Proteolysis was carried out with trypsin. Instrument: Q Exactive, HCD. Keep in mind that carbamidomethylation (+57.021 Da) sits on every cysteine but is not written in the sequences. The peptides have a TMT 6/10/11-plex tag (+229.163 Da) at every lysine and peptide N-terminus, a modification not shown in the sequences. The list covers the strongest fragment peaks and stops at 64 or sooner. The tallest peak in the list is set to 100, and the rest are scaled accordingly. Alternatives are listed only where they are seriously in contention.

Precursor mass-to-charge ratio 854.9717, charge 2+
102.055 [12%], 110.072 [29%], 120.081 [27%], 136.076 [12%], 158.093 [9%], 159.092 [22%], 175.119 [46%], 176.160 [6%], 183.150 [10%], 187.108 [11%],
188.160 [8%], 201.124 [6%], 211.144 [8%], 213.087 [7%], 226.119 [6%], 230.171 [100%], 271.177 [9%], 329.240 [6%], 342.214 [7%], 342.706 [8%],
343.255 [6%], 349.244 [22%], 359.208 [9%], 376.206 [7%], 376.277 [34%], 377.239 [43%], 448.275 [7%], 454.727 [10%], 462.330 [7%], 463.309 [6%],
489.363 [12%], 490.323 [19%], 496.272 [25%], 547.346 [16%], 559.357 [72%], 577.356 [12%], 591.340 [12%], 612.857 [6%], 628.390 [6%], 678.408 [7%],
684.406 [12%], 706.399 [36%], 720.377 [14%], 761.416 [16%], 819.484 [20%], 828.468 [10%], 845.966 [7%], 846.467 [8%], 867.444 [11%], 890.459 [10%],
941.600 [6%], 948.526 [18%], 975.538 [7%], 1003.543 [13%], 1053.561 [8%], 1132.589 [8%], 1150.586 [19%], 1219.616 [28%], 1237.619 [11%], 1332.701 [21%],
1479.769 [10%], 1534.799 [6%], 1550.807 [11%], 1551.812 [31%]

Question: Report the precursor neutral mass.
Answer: The m/z less the proton mass (1.00728), all multiplied by 2, is 1707.929 Da.

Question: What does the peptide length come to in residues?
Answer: Residues: 13.

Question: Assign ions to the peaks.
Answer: 175.12 (y1 +R), 559.36 (y5), 761.42 (y7 +SD), 890.46 (y8 +E), 1003.54 (y9 +I), 1132.59 (y10 +E), 1219.62 (y11 +S), 1332.70 (y12 +L), 377.24 (b1 +F), 490.32 (b2 +L), 577.36 (b3 +S), 706.40 (b4 +E), 819.48 (b5 +I), 948.53 (b6 +E), 1150.59 (b8 +SD), 1237.62 (b9 +S), 158.09 (y1-NH3), 271.18 (y2-NH3), 342.21 (y3-NH3), 349.24 (a1), 462.33 (a2), 678.41 (a4), 845.97 (prec-H2O^2), 201.12 (int. LS), 102.06 (imm E), 120.08 (imm F), 230.17 (tag ion), 846.47 (prec-H2O^2 iso1)

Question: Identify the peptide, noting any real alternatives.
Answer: FLSEIESDSLALR
How sure: secure
Runners-up: none